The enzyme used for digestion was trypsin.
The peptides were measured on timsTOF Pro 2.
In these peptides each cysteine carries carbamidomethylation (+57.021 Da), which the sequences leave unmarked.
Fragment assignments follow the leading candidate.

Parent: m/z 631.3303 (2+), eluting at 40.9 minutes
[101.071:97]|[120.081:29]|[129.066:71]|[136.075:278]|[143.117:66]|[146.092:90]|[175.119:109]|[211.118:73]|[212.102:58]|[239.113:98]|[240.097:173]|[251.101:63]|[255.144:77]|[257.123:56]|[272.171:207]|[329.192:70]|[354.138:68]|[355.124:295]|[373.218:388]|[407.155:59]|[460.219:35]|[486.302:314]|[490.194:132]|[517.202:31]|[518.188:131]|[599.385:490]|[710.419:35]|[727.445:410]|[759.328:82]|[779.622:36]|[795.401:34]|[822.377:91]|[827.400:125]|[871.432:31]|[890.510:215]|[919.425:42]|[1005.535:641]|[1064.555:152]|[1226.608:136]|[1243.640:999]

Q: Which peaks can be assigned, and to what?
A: 175.119 y(1) | 272.171 y(2) | 373.218 y(3) | 486.302 y(4) | 599.385 y(5) | 727.445 y(6) | 890.510 y(7) | 1005.535 y(8) | 257.123 b(2) | 255.144 y(2)-NH3 | 710.419 y(6)-NH3 | 239.113 b(2)-H2O | 240.097 b(2)-NH3 | 354.138 b(3)-H2O | 355.124 b(3)-NH3 | 517.202 b(4)-H2O | 518.188 b(4)-NH3 | 759.328 b(6)-NH3 | 871.432 b(7)-H2O | 101.071 a(1) | 407.155 internal QDY | 136.075 immonium Y

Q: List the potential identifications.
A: QQDYQLITPR - confident, 99%

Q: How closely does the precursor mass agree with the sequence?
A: Calculated m/z 631.3304 implies an error of -0.2 ppm.

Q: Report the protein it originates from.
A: Chromo domain-containing protein (GSPATT00003624001, A0E644), residues 6 to 15; number of other genes with the same peptide: 1.